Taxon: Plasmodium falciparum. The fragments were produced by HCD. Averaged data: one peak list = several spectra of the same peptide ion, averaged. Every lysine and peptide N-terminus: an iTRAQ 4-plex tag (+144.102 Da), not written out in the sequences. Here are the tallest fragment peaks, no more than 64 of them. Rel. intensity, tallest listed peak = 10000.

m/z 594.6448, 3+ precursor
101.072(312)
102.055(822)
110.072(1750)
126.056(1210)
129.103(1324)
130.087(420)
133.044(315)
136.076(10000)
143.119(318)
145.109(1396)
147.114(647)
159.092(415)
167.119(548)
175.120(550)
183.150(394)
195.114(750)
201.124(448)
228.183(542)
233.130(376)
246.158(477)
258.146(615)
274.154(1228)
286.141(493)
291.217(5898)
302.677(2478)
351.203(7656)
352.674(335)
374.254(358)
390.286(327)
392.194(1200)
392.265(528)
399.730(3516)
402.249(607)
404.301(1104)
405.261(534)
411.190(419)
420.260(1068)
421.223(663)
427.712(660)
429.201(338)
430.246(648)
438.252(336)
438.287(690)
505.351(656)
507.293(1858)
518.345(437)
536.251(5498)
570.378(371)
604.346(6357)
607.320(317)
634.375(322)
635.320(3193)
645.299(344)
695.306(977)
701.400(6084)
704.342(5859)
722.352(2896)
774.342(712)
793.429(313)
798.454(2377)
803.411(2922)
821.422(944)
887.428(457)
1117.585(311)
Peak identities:
291.217 y1 +K
420.260 y2 +E
507.293 y3 +S
604.346 y4 +P
302.677 y4^2
701.400 y5 +P
351.203 y5^2
798.454 y6 +P
399.730 y6^2
274.154 b1 +E
421.223 b2 +F
536.251 b3 +D
635.320 b4 +V
722.352 b5 +S
821.422 b6 +V
402.249 y2-H2O
704.342 b5-H2O
803.411 b6-H2O
246.158 a1
607.320 a4
793.429 a6
167.119 int PP-CO
195.114 int PP
411.190 int PPSE
102.055 imm(E)
136.076 imm(Y)
145.109 intact tag
Rank 1: EFDVSVYPPPSEK (99%)
Monoisotopic mass: 1780.9127 Da
Explained intensity: 78%
Backbone bonds with an ion: 12 of 12